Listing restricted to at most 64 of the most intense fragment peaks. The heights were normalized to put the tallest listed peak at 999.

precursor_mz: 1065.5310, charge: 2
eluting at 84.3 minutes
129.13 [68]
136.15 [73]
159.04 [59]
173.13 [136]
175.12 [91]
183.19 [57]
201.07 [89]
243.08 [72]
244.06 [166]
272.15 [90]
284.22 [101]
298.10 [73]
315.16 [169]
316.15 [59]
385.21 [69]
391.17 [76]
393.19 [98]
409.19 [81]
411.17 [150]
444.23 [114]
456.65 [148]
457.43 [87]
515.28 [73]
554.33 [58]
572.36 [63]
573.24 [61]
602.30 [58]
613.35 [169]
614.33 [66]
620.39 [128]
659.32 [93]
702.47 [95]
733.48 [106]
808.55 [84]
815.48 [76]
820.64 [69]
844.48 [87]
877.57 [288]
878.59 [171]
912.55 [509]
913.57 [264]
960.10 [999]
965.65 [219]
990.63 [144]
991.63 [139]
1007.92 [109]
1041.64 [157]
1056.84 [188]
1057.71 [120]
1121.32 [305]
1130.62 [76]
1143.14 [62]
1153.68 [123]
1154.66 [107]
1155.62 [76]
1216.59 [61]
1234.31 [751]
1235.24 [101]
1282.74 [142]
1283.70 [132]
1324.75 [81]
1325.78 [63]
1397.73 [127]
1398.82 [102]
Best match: SLNEASMDEYLGSLGLFRK
Confidence in the match: 99%
PTMs: none
Elemental formula: C93H148N24O31S
Monoisotopic mass: 2129.0463 Da
Share of listed intensity explained: 34%
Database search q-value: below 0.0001
Protein: UDP-N-acetylglucosamine transferase subunit ALG13 (Alg13, Q9D8C3)
Position in protein: 210-228
Organism: Mus musculus
Measured neutral mass: 2129.047 Da
Peak annotations:
129.13 y1-18
136.15 imm Y
173.13 a2
183.19 b2-18
201.07 b2
298.10 b3-17
315.16 b3
444.23 b4
515.28 b5
602.30 b6
620.39 y5
733.48 y6
808.55 y14^2
820.64 y7
877.57 y8
878.59 y8 13C
965.65 y17^2
990.63 y9
1056.84 p-18^2
1153.68 y10
1154.66 y10 13C
1282.74 y11
1283.70 y11 13C
1397.73 y12
1398.82 y12 13C

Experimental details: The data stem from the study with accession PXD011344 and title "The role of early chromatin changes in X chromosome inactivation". Sample: Mus musculus. The digestion used trypsin. Setup: Orbitrap Fusion, HCD. The fragment scans are low resolution (about ±0.5 m/z).